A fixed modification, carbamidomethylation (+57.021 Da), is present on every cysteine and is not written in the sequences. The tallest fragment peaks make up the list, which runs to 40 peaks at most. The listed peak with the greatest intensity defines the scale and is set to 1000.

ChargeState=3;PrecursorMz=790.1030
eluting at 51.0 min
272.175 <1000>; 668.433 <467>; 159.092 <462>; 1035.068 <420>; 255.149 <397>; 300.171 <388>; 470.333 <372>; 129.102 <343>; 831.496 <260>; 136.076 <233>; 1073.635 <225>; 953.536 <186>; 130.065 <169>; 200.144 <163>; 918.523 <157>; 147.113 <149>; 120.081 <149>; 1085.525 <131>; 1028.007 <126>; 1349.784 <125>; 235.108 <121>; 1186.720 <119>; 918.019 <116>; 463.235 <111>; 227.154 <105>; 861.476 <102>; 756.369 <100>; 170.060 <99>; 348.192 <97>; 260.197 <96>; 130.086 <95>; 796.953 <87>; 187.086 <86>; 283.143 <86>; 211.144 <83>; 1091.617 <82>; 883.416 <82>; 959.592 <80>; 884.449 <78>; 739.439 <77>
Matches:
  WLYALEDKYINKYPTPLIK: high, 99%
Chemical formula: C116H174N24O29 | Precursor mass error: -0.3 ppm | Share of listed intensity explained: 79% | Protein match: A-kinase anchor protein SPHKAP (SPHKAP, Q2M3C7) | Residues: 264-282 | Precursor neutral mass: 2367.287 Da
Peak identities: 129.102 is y1-H2O, 130.086 is y1-NH3, 136.076 is Imm-Y, 147.113 is y1, 159.092 is Imm-W, 211.144 is int. PL, 227.154 is y4-NH3²⁺, 235.108 is int. YA, 260.197 is y2, 272.175 is a2, 300.171 is b2, 348.192 is int. LYA, 463.235 is b3, 470.333 is y4, 668.433 is y6, 739.439 is y12²⁺, 796.953 is y13²⁺, 831.496 is y7, 861.476 is y14²⁺, 918.019 is y15²⁺, 918.523 is y15²⁺+i, 953.536 is y16²⁺, 959.592 is y8, 1035.068 is y17²⁺, 1073.635 is y9, 1091.617 is y18²⁺, 1186.720 is y10, 1349.784 is y11

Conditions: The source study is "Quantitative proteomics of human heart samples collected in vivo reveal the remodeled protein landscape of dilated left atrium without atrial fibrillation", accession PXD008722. The sample material stems from Homo sapiens. Sample details: material: right atrium biopsy; clinical group: mitral valve regurgitation; fraction: 6. Proteolytic enzyme: trypsin. Fragmentation by HCD; spectra measured on Q Exactive.